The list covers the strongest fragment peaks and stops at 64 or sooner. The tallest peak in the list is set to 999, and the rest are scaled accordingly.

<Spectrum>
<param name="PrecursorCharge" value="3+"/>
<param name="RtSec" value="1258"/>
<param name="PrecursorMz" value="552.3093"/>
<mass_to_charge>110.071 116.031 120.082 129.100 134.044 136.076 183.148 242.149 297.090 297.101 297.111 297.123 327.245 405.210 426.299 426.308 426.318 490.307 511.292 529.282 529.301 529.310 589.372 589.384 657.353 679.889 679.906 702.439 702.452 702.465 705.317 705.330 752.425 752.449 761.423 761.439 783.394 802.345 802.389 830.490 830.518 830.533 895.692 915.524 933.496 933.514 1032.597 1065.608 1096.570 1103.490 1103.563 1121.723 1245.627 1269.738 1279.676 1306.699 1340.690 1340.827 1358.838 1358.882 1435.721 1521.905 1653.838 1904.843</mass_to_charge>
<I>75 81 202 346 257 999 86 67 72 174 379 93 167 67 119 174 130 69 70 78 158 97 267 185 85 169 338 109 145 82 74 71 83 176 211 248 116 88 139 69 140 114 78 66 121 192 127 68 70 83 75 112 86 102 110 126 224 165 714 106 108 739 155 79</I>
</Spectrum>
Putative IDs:
1. KVVVYLQKLDTAYD - very high, 99%
PTMs: none
Elemental formula: C77H123N17O23
Monoisotopic mass: 1653.8978 Da
From protein: Dipeptidyl peptidase 1 (CTSC, P53634)
Residues: 63-76
Protein's organism: Homo sapiens
Measured neutral mass: 1653.906 Da
Order not shown by the fragments: K1-V3, K8-A12
Interpreted peaks: y1 at 134.044, y2 at 297.111, b3 at 327.245, b4 at 426.308, b5 at 589.372, b6 at 702.452, b7 at 830.518, b12 at 1358.838, b12^2+ at 679.906, b13 at 1521.905, b13^2+ at 761.439, y1-H2O at 116.031, b11-H2O at 1269.738, b12-H2O at 1340.827, b13-H2O^2+ at 752.425, internal LQ at 242.149, internal YLQ at 405.210, Y immonium at 136.076

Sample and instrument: Organism(s): Homo sapiens. Experimental condition: run type: fraction series; strain: IHW09075; material: HLA-homozygous B lymphoblastoid cells; medium: RPMI with 15% fetal bovine serum and sodium pyruvate; extract: HLA-DQ-bound peptides (SPVL3 antibody affinity eluate); fraction: RP-HPLC fraction 22. Was there a digestion step? No, the peptides were measured without protease treatment. The measurements were made on TripleTOF 5600.